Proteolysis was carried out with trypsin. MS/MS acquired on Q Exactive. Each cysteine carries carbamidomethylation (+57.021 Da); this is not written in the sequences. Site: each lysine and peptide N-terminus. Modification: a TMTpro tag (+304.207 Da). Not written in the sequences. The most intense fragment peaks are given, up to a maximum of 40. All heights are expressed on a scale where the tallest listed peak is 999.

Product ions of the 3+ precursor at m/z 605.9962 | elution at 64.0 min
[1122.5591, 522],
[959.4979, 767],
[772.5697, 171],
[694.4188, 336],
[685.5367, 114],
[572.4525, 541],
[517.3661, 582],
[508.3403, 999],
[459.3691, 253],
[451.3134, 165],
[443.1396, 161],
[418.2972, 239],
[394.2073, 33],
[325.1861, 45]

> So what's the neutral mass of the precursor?
From (m/z − 1.00728) × 3 we get 1814.967 Da.

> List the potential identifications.
LVPDDDYWGK (very high)

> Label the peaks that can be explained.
[(508.3403, "y2"), (959.4979, "b6"), (517.3661, "b2"), (1122.5591, "b7"), (694.4188, "y3"), (418.2972, "b1"), (443.1396, "int. PDDD")]

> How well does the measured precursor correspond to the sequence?
theoretical_mz=605.9973; error=-1.8 ppm.

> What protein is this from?
Supervillin (SVIL, O95425), residues 1573 to 1582.

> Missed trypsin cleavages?
Missed sites: 0.

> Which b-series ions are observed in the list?
b1, b2, b6 and b7.